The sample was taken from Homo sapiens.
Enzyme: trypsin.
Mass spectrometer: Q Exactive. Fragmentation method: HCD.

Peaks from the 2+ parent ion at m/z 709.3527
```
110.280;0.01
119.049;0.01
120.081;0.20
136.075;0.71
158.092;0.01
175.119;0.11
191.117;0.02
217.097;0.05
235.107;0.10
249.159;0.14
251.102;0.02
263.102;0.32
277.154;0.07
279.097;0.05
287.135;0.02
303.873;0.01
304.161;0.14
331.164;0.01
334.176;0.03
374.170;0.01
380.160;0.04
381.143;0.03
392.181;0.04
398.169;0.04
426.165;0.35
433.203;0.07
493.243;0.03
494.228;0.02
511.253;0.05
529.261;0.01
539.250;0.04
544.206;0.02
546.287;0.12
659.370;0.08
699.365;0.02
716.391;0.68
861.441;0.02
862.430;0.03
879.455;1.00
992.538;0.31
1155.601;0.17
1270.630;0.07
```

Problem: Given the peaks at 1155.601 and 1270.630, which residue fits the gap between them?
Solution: They sit 115.029 apart, and that matches aspartate (D) (residue mass 115.027).

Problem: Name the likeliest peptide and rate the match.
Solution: FDYLYGILEER (prob. 99%)

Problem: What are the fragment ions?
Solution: 120.081 immonium F | 136.075 immonium Y | 158.092 y1-NH3 | 175.119 y1 | 235.107 a2 | 249.159 int. YL-CO | 251.102 int. DY-CO | 263.102 b2 | 277.154 int. YL | 279.097 int. DY | 287.135 y2-NH3 | 304.161 y2 | 334.176 int. LYG | 392.181 int. DYL | 398.169 a3 | 426.165 b3 | 433.203 y3 | 511.253 a4 | 529.261 y4-NH3 | 539.250 b4 | 546.287 y4 | 659.370 y5 | 699.365 y6-NH3 | 716.391 y6 | 861.441 y7-H2O | 862.430 y7-NH3 | 879.455 y7 | 992.538 y8 | 1155.601 y9 | 1270.630 y10

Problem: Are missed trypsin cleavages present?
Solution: Missed cleavages: none.

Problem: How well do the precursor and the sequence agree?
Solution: m/z calculated: 709.3535. Resulting error: -1.2 ppm.